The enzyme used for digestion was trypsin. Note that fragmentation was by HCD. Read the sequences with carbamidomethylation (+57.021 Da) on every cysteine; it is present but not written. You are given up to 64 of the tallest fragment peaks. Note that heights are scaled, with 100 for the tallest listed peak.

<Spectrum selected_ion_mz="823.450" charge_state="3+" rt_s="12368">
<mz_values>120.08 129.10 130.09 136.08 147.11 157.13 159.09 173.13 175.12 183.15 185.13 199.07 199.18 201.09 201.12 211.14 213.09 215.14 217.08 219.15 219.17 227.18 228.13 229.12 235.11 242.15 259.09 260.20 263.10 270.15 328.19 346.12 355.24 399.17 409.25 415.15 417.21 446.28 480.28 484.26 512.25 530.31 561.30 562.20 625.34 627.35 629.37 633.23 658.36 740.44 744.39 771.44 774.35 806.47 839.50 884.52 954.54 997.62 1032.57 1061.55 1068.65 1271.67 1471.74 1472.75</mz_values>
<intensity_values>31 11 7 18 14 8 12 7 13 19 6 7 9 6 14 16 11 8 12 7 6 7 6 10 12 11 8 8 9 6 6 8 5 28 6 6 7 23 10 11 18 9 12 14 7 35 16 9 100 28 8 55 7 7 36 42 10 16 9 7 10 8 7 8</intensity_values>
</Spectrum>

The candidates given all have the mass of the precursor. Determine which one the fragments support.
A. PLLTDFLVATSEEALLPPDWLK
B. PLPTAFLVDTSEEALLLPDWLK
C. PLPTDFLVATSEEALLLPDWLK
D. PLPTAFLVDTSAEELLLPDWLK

Option: B; peptide: PLPTAFLVDTSEEALLLPDWLK. How many b and y ions match? 6 for A, 18 for B, 14 for C and 16 for D.

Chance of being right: 99%
Marked peaks: 120.08 imm. F, 129.10 y1-H2O, 130.09 y1-NH3, 147.11 y1, 157.13 internal-AL-CO, 159.09 imm. W, 183.15 a2, 185.13 internal-AL, 199.07 internal-DT-H2O, 199.18 internal-LL-CO, 201.09 internal-EA, 211.14 b2, 213.09 internal-PD, 217.08 internal-DT, 227.18 internal-LL, 259.09 internal-EE, 260.20 y2, 270.15 internal-PTA, 328.19 internal-LVD, 346.12 internal-SEE, 399.17 internal-PDW, 409.25 b4, 417.21 internal-PTAF, 446.28 y3, 480.28 b5, 561.30 y4, 627.35 b6, 629.37 internal-PTAFLV, 658.36 y5, 740.44 b7, 771.44 y6, 839.50 b8, 884.52 y7, 954.54 b9, 997.62 y8, 1068.65 y9, 1271.67 b12, 1471.74 b14, 1472.75 b14 M+1